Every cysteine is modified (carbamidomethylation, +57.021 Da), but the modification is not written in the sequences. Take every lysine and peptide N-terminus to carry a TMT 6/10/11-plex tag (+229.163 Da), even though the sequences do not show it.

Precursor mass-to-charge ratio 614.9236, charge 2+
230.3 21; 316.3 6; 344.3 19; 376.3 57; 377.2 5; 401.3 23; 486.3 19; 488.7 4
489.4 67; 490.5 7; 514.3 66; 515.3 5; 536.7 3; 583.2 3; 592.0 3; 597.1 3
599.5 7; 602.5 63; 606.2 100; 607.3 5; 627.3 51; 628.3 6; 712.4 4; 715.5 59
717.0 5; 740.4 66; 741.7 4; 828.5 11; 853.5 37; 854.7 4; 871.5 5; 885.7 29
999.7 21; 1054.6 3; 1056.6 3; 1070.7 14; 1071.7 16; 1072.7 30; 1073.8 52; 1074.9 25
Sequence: NGLLIIK (0.99)
Molecular formula: C52[13C]8H107N11[15N]2O13 | Precursor mass error: +0.5 ppm | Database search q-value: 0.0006 | Source protein: Coenzyme A disulfide reductase (PAPYR_10563, A0ABQ8U5N0) | Taxon: Paratrimastix pyriformis | Precursor neutral mass: 1227.833 Da | Order taken from the database: none
Annotation:
  316.3 a1
  344.3 b1
  376.3 y1
  377.2 y1 isotope
  401.3 b2
  486.3 a3
  489.4 y2
  490.5 y2 isotope
  514.3 b3
  515.3 b3 isotope
  599.5 a4
  602.5 y3
  606.2 p-H2O^2+
  627.3 b4
  628.3 b4 isotope
  712.4 a5
  715.5 y4
  740.4 b5
  828.5 y5
  853.5 b6
  854.7 b6 isotope
  885.7 y6

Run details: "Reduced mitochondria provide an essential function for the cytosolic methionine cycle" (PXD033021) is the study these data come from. Source species: Paratrimastix pyriformis. Sample details: material: cells; tmt channels: differential centrifugation subcellular fractions (LOPIT). Digestion protease: trypsin. Acquisition: CID on Orbitrap Fusion. The fragment scans are low resolution (about ±0.5 m/z).